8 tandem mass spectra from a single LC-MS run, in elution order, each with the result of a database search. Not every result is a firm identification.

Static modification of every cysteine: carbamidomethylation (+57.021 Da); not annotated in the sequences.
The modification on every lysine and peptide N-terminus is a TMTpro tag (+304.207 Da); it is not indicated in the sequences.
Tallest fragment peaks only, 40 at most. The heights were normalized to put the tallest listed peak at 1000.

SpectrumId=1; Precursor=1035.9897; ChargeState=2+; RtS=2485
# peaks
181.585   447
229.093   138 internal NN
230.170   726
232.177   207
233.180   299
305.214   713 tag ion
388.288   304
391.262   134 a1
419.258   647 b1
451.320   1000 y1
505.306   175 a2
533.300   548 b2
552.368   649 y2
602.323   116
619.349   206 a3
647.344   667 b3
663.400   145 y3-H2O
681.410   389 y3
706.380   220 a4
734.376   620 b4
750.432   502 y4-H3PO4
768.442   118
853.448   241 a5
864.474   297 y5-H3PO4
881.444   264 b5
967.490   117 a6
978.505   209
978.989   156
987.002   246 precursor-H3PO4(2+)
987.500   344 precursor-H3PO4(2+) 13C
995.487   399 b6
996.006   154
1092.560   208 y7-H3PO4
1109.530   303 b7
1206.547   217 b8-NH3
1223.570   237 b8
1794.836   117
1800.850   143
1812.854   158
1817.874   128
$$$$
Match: NNNSFNNNS(ph)ETK
ID confidence: 99%
Other candidates: none
Formula: C70[13C]14H134N21[15N]4O33P | Calculated mass: 2069.9665 Da | Intensity explained: 75% | Protein: RING-type E3 ubiquitin transferase (PF3D7_1233600, Q8I586) | Taxon: Plasmodium falciparum

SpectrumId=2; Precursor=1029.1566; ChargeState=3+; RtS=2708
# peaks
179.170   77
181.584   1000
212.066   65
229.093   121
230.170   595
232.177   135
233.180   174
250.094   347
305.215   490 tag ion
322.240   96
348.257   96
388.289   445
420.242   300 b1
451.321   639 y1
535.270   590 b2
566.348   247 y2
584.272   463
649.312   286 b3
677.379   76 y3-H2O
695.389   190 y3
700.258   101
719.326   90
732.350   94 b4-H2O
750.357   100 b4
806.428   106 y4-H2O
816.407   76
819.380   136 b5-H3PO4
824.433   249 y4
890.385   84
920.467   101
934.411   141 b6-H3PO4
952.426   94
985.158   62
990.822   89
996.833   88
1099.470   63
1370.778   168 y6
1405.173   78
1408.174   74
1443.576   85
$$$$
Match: DDNTS(ph)DNNNNNINKEEDK
ID confidence: 95%
Other candidates: none
Formula: C103[13C]21H201N30[15N]6O52P | Calculated mass: 3084.4455 Da | Intensity explained: 45% | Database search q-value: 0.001 | Protein: Ubiquitin specific protease, putative (PF3D7_0904600, Q8I3A3) | Taxon: Plasmodium falciparum

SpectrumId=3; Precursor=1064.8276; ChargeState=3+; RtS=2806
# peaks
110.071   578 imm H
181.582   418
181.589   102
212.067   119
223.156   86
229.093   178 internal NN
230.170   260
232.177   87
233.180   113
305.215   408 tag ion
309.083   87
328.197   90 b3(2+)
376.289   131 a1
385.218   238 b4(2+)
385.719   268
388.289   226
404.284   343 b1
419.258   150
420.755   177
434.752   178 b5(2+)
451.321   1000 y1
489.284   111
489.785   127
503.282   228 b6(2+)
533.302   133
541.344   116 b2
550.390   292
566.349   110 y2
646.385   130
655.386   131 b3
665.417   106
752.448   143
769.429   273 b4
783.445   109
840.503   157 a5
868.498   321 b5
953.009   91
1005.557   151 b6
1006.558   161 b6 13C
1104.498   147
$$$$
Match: VHNNVHIS(ph)ANSNDGTSYNNGM(ox)DK
ID confidence: 20%
Other candidates: VHNNVHISANSNDGTS(ph)YNNGM(ox)DK (confidence 20%); VHNNVHISANS(ph)NDGTSYNNGM(ox)DK (confidence 20%); VHNNVHISANSNDGTSY(ph)NNGM(ox)DK (confidence 20%)
Localization is not certain.

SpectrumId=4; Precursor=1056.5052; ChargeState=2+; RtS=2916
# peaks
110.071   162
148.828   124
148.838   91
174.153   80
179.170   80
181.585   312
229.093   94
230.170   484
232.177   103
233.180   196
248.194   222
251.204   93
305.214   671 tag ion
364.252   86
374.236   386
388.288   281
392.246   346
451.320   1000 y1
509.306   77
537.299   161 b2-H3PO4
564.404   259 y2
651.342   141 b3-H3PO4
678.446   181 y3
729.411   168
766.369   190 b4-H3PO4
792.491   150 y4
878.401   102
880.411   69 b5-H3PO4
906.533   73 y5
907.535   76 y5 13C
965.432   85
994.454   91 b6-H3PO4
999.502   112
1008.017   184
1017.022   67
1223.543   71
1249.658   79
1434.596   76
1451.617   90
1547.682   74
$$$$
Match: S(ph)YNDNNNNNNLK
ID confidence: 99%
Other candidates: none
Formula: C72[13C]14H137N22[15N]4O33P | Calculated mass: 2110.9930 Da | Intensity explained: 41% | Protein: Uncharacterized protein (PF3D7_1313800, C0H5B3) | Taxon: Plasmodium falciparum

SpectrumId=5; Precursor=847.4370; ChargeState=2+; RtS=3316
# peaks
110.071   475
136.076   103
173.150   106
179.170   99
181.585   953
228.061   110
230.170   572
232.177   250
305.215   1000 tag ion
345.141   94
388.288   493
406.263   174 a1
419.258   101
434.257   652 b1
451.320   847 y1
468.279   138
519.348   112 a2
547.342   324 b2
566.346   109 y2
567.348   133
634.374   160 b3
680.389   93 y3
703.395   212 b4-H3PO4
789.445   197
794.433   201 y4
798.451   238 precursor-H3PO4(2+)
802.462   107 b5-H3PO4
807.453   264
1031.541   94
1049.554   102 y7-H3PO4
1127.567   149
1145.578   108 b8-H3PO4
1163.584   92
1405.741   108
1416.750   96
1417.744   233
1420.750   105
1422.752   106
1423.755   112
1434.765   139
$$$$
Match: ELSS(ph)VNNDK
ID confidence: 95%
Other candidates: none
Formula: C56[13C]14H119N14[15N]4O27P | Calculated mass: 1692.8581 Da | Intensity explained: 45% | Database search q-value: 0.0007 | Protein: Origin recognition complex subunit 3 (PF3D7_1029900, Q8IJA6) | Taxon: Plasmodium falciparum

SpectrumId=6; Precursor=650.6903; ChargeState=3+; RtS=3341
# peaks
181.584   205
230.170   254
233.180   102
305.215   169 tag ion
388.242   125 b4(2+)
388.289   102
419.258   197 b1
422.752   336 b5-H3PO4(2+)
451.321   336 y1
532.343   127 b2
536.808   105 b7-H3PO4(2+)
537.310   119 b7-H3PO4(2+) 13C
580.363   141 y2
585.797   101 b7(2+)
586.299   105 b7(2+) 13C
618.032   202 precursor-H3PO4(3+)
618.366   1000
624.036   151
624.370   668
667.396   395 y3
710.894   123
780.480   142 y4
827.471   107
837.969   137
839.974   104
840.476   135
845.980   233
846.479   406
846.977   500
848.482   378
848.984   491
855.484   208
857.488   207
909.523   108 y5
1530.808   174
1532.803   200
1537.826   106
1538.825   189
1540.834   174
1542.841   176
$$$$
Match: NLSRS(ph)VEISEK
ID confidence: 95%
Other candidates: none
Formula: C68[13C]14H143N18[15N]4O29P | Calculated mass: 1949.0480 Da | Intensity explained: 29% | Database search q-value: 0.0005 | Protein: Dual specificity protein phosphatase YVH1 (YVH1, O77334) | Taxon: Plasmodium falciparum

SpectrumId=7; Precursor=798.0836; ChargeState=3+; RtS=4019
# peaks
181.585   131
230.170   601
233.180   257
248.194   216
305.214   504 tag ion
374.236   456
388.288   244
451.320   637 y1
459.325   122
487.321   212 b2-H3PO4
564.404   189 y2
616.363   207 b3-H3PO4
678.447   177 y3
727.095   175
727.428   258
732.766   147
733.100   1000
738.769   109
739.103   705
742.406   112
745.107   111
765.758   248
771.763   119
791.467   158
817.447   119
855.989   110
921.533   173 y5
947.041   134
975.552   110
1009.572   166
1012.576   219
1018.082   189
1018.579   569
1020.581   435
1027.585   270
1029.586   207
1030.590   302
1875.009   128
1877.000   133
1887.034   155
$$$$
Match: S(ph)IEGS(ph)TKNENLK
ID confidence: 75%
Other candidates: S(ph)IEGST(ph)KNENLK (confidence 20%)
Localization is not certain.
Protein: peptidylprolyl isomerase (PF3D7_0812500, Q8IAW1) | Taxon: Plasmodium falciparum

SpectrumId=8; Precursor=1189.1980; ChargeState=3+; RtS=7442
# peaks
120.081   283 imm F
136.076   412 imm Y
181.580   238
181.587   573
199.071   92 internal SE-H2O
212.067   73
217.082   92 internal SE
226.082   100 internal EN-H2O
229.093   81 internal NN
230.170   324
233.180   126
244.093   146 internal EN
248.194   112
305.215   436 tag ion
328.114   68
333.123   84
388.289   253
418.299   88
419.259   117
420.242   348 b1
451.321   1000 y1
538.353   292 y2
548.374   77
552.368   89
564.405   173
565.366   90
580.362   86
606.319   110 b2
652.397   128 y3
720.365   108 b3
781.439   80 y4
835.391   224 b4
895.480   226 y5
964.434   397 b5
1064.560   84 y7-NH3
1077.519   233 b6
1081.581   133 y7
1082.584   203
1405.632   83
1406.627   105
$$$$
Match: DWNDEIES(ph)EFYSEENNVSVNENSK
ID confidence: 60%
Other candidates: DWNDEIESEFYS(ph)EENNVSVNENSK (confidence 25%); DWNDEIESEFY(ph)SEENNVSVNENSK (confidence 10%)
Localization is not certain.
Protein: Basal complex protein BCP1 (PF3D7_1436200, Q8ILA2) | Taxon: Plasmodium falciparum

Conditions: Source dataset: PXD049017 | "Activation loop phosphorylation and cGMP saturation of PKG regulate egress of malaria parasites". Species: Plasmodium falciparum 3D7. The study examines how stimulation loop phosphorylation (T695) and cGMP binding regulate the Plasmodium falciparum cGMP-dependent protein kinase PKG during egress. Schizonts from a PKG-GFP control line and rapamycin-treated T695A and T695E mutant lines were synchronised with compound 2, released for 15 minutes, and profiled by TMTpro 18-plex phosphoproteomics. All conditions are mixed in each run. Conditions of this sample: strain: 3D7; material: schizonts; treatment: compound 2 for 2 h then washout for 15 min; extract: phosphopeptides (SMOAC TiO2 and Fe-NTA), high pH reversed-phase fraction; tmt mix: PKG-GFP control, pkg T695A and pkg T695E lines (rapamycin treated), 3 biological x 2 technical replicates; fraction: 4. Protease for the digest: trypsin. Mass spectrometer Orbitrap Eclipse, fragmentation HCD.